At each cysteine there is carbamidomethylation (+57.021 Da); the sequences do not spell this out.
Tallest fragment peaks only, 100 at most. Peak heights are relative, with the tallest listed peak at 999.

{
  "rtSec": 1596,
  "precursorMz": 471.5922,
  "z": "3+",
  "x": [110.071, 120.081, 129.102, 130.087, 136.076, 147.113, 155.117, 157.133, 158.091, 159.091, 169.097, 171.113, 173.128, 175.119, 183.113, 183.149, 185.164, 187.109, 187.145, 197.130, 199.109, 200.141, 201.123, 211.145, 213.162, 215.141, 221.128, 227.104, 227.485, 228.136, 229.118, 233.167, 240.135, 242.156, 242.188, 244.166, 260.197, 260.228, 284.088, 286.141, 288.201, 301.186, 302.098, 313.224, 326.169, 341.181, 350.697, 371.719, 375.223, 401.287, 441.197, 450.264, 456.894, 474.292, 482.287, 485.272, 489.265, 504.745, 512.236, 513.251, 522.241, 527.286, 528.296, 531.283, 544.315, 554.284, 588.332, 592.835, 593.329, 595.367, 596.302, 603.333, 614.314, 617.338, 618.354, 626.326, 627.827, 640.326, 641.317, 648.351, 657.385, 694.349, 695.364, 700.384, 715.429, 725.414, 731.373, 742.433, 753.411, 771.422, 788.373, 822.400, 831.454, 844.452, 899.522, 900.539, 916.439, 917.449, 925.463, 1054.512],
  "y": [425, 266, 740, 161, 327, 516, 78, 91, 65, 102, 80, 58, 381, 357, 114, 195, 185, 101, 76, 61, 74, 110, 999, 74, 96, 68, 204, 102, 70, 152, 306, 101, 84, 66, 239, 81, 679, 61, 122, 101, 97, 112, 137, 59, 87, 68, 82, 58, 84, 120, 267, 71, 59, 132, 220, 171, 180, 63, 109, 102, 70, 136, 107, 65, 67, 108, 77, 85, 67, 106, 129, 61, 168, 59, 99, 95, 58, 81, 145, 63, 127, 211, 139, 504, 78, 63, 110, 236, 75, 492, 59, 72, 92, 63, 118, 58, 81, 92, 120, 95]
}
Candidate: VEGDLKAPEVDIK (almost certain, 99%)
Mass error: -0.8 ppm; Share of listed intensity explained: 42%; Bond coverage: 10 of 12; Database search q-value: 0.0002; Source protein: AHNAK nucleoprotein (AHNAK, A0A3Q1NE82); Measured neutral mass: 1411.755 Da
What each peak is:
129.102,y1-H2O
130.087,y1-NH3
147.113,y1
201.123,a2
229.118,b2
242.188,y2-H2O
260.197,y2
284.088,internal EGD-H2O
286.141,b3
302.098,internal EGD
313.224,internal LKA
326.169,internal PEV
350.697,y6++
375.223,y3
441.197,internal PEVD
450.264,y8++
474.292,y4
554.284,internal PEVDI
592.835,y11++
603.333,y5
648.351,y12-H2O++
695.364,b7-H2O
700.384,y6
753.411,y7-H2O
771.422,y7
899.522,y8

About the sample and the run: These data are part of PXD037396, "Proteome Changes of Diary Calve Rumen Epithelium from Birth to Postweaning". Derived from Bos taurus. Experimental condition: strain: Holstein; material: rumen epithelium. Digestion: trypsin. The measurements used Q Exactive HF as the mass spectrometer and HCD for fragmentation.